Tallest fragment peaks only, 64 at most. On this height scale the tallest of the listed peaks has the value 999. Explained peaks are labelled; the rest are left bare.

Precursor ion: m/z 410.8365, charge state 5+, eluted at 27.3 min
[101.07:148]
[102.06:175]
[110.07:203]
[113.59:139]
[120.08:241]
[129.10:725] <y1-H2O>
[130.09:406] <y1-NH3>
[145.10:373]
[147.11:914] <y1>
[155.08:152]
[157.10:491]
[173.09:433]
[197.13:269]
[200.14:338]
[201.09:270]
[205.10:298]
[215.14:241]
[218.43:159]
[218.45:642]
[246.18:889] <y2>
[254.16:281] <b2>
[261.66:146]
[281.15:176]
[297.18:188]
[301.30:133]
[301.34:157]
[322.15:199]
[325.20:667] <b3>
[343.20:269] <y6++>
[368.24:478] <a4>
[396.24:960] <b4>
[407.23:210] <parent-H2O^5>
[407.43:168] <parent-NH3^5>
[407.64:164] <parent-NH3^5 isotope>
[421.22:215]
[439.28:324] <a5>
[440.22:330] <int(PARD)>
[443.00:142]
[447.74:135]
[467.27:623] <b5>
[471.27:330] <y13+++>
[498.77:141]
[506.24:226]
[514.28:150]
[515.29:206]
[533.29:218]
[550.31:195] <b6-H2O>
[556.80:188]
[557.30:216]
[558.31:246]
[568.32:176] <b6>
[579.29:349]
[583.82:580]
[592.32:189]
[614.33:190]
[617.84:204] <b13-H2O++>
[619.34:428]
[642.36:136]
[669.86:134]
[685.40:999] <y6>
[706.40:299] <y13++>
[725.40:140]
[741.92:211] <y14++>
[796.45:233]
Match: RPAAATATARPSTLPARDVK
Confidence in the match: 90%
Modified residues: none
Molecular formula: C87H152N30O27
Calculated mass: 2049.1443 Da
Explained intensity: 49%
Cleavages seen: 9 of 19
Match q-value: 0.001
Protein's organism: Mus musculus
Neutral mass: 2049.146 Da

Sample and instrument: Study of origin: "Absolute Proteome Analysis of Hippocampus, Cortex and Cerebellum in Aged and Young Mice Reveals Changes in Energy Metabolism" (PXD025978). The sample analysed here came from Mus musculus. Recorded for this sample: strain: C57BL/10J; extract: SDS lysate, MED FASP LysC and trypsin digest. Cleavage enzyme: trypsin. Fragmentation by HCD; spectra measured on Q Exactive HF.